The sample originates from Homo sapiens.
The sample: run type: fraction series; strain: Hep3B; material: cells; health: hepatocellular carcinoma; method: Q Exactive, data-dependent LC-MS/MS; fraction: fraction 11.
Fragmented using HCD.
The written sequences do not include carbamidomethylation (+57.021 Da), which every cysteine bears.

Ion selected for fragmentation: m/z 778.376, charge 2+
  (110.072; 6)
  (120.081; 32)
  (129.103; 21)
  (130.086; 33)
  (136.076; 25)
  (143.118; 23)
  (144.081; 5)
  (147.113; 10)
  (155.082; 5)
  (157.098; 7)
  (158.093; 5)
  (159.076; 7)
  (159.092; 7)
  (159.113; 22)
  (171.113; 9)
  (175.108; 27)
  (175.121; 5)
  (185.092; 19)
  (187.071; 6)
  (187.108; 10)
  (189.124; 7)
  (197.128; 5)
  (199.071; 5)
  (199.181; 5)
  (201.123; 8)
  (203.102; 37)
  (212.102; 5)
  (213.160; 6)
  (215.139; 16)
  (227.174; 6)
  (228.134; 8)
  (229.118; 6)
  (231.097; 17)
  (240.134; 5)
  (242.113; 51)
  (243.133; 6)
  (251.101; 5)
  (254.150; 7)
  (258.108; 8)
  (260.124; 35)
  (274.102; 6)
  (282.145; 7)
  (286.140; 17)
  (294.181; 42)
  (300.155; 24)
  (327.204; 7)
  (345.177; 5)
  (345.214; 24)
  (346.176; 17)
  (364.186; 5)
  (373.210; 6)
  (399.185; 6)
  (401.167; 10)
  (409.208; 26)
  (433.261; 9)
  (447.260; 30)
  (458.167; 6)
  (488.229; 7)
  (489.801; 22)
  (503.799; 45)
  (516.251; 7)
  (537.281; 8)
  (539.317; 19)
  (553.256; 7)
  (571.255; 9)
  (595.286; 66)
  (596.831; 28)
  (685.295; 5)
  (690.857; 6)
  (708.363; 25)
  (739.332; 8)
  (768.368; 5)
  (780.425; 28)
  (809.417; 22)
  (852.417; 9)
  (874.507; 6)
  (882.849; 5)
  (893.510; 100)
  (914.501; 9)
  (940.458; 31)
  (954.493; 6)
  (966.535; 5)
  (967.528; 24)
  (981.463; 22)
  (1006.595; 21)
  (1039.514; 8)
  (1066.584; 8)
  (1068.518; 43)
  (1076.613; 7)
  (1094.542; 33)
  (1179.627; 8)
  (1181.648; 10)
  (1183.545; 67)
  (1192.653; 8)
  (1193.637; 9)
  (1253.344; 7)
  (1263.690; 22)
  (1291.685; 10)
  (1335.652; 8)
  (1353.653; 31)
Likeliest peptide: TTGIDGAMTIWDFK - firm, 99%
Theoretical neutral mass: 1554.7388 Da; Cleavages seen: 10 of 13; Species: Homo sapiens; Measured neutral mass: 1554.737 Da
Ions assigned: 147.113 (y1), 294.181 (y2), 409.208 (y3), 595.286 (y4), 809.417 (y6), 940.458 (y7), 1068.518 (y9), 1183.545 (y10), 1353.653 (y12), 203.102 (b2), 260.124 (b3), 373.210 (b4), 488.229 (b5), 129.103 (y1-H2O), 130.086 (y1-NH3), 185.092 (b2-H2O), 242.113 (b3-H2O), 175.108 (a2), 345.214 (a4), 286.140 (internal GID), 346.176 (internal MTI), 120.081 (imm(F)), 159.092 (imm(W))